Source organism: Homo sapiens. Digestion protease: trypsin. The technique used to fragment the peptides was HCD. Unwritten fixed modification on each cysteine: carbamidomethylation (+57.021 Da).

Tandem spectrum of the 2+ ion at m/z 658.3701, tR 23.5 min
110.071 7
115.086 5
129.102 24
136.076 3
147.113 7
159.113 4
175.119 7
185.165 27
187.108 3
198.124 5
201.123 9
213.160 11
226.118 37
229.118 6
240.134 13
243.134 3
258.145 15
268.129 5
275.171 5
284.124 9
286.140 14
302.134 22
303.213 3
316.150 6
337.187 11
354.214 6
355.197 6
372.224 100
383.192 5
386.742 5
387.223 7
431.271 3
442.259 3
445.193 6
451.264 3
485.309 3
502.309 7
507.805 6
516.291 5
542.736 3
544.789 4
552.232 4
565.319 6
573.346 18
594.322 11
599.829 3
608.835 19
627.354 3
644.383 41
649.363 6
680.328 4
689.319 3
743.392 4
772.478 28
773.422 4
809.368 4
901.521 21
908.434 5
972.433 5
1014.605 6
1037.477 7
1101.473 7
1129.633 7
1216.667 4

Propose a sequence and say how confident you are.
VSDLEKAAAQRK 0.99

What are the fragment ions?
147.113 y1 | 303.213 y2 | 431.271 y3 | 502.309 y4 | 573.346 y5 | 644.383 y6 | 772.478 y7 | 386.742 y7(2+) | 901.521 y8 | 451.264 y8(2+) | 1014.605 y9 | 507.805 y9(2+) | 1129.633 y10 | 565.319 y10(2+) | 1216.667 y11 | 608.835 y11(2+) | 187.108 b2 | 302.134 b3 | 743.392 b7 | 129.102 y1-H2O | 627.354 y6-NH3 | 442.259 y8-H2O(2+) | 599.829 y11-H2O(2+) | 284.124 b3-H2O | 159.113 a2 | 649.363 precursor-H2O(2+) | 316.150 internal SDL | 445.193 internal SDLE

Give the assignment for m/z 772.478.
That's y7 at m/z 772.478, in other words the last 7 residues (KAAAQRK), charge 1+.

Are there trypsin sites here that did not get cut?
n = 2; after K6 and R11.

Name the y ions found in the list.
y1, y2, y3, y4, y5, y6, y7, y8, y9, y10 and y11.

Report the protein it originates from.
Spectrin alpha chain, non-erythrocytic 1 (SPTAN1, Q13813), residues 1958 to 1969.